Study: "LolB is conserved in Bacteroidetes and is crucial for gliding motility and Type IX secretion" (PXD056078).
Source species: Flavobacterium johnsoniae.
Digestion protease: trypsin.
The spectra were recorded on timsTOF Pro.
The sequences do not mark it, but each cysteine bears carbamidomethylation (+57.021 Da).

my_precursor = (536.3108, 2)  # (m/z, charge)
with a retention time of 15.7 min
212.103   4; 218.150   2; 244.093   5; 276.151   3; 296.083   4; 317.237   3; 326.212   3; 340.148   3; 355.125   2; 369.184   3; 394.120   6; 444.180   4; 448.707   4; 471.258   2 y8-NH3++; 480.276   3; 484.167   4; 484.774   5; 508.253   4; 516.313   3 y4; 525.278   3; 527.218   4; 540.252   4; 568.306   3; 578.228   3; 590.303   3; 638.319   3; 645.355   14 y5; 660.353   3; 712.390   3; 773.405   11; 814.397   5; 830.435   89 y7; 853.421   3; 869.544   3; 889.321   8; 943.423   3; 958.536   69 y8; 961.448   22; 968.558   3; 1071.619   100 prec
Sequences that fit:
* IKGQEVELR 99%
PTMs: none
Molecular formula: C46H82N14O15
Theoretical neutral mass: 1070.6084 Da
Precursor error: -1.3 ppm
Bond coverage: 4 of 8
Observed mass: 1070.607 Da